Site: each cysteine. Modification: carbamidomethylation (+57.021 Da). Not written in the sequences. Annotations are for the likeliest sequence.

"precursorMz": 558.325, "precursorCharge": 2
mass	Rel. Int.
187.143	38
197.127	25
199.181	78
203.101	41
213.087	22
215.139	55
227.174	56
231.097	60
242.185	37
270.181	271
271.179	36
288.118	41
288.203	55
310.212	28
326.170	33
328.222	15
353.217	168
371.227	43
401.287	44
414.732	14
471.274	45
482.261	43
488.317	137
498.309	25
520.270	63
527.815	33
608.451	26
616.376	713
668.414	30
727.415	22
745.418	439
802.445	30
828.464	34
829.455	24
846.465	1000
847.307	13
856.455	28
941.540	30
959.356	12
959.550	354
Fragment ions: 187.143 internal IT-CO, 197.127 internal IT-H2O, 199.181 internal IL-CO, 203.101 internal TE-CO, 213.087 internal TE-H2O, 215.139 internal IT, 227.174 internal IL, 231.097 internal TE, 242.185 a2+, 270.181 b2+, 271.179 y2-NH3+, 288.118 internal TEG, 288.203 y2+, 353.217 b3-H2O+, 371.227 b3+, 401.287 y3+, 414.732 y8-H2O++, 471.274 y9-H2O++, 482.261 b4-H2O+, 488.317 y4+, 616.376 y6+, 745.418 y7+, 846.465 y8+, 959.550 y9+
Suggested sequence: (carb)-IITEGASILR
Posterior probability: 99%
Modifications: carbamylation on the N-terminus; Share of listed intensity explained: 90%; Cleavages seen: 7 of 9; Observed mass: 1114.635 Da; Residues whose order the peaks leave open: G5-A6, L9-R10

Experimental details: Material from Homo sapiens was analysed. The sample: strain: BT-474; material: cultured breast cancer cells; extract: full proteome, hydrophilic strong anion exchange fractionation; fraction: 5. The enzyme used for digestion was trypsin. How were the ions fragmented? By HCD.